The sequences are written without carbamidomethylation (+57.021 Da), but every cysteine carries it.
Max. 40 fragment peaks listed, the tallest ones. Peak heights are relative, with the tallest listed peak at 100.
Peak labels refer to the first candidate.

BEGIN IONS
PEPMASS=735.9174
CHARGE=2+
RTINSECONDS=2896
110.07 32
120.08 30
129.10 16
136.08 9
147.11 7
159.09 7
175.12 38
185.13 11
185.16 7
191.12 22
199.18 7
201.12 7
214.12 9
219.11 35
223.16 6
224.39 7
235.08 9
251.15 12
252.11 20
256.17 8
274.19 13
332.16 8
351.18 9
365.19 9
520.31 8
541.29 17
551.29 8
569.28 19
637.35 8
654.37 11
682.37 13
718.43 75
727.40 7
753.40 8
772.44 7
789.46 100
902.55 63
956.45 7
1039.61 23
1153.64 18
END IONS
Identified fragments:
110.07	imm. H
120.08	imm. F
136.08	imm. Y
175.12	y1
185.13	internal LA
191.12	a2
214.12	internal VN
219.11	b2
223.16	internal HL-28
251.15	internal HL
252.11	internal NH
274.19	y2
332.16	internal APY
365.19	internal NHL
520.31	y9^2
541.29	a5
569.28	b5
654.37	a6
682.37	b6
718.43	y6
727.40	precursor-17^2
753.40	b7
772.44	y7-17
789.46	y7
902.55	y8
1039.61	y9
1153.64	y10
Possible identities:
  FAVNHLAPYALVR (99%)
Modified residues: none
Formula: C70H107N19O16
Monoisotopic mass: 1469.8143 Da
Intensity explained: 85%
Protein match: SDR family NAD(P)-dependent oxidoreductase (OGH68_34205, A0ABY6IIM6)
Neutral mass: 1469.820 Da
Stretches of unproven order: F1-A2, P8-L11

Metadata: Sample source (organism): Streptomyces peucetius subsp. caesius. The industrial Streptomyces peucetius strain G001 was engineered with aclarubicin and rhodomycin pathway genes and a dnrS deletion to produce N,N-dimethylated anthracyclines. Label-free quantitative proteomics of the engineered strain MAG304, grown in E1 medium and harvested after 2, 3 or 4 days, was used to check whether the P450 DoxA is abundant enough. Cleaved with trypsin. Instrument: Q Exactive HF; fragmentation: HCD.